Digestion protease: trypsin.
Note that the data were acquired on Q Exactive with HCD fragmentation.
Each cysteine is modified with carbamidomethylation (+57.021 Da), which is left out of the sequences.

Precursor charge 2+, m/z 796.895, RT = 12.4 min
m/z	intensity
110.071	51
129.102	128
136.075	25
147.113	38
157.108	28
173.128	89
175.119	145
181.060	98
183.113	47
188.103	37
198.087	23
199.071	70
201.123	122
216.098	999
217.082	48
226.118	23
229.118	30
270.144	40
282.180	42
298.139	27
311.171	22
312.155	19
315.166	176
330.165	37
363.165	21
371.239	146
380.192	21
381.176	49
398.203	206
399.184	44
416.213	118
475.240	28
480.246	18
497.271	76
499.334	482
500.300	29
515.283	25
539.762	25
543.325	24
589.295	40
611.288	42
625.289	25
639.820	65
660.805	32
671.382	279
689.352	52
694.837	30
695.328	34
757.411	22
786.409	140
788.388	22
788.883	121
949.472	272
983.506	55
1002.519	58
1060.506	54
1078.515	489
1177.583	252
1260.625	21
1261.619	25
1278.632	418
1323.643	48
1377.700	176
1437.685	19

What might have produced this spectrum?
SQVTVEYDGDKPVR
Estimated probability: 90%

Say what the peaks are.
{"b(2)": 216.098, "y(9)": 1078.515, "y(4)": 499.334, "y(11)": 1278.632, "y(6)": 671.382, "y(8)": 949.472, "y(10)": 1177.583, "b(4)-H2O": 398.203, "y(12)": 1377.700, "b(3)": 315.166, "y(3)": 371.239, "y(1)": 175.119, "y(7)": 786.409, "internal VT": 201.123, "b(4)": 416.213, "internal VT-CO": 173.128, "b(5)-H2O": 497.271, "b(2)-NH3": 199.071, "y(11)(2+)": 639.820, "y(9)-H2O": 1060.506, "y(12)(2+)": 689.352, "internal VT-H2O": 183.113, "b(4)-NH3": 399.184, "y(10)(2+)": 589.295, "internal TVE": 330.165, "a(2)": 188.103, "internal VE": 229.118, "y(8)(2+)": 475.240, "y(1)-H2O": 157.108, "b(3)-NH3": 298.139, "y(9)(2+)": 539.762, "imm Y": 136.075, "b(5)": 515.283, "y(11)-H2O 13C": 1261.619, "b(2)-H2O": 198.087, "parent-NH3(2+)": 788.388, "y(11)-H2O": 1260.625, "internal TVE-H2O": 312.155}

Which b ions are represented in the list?
b2, b3, b4 and b5.

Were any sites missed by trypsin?
Missed cleavages: none.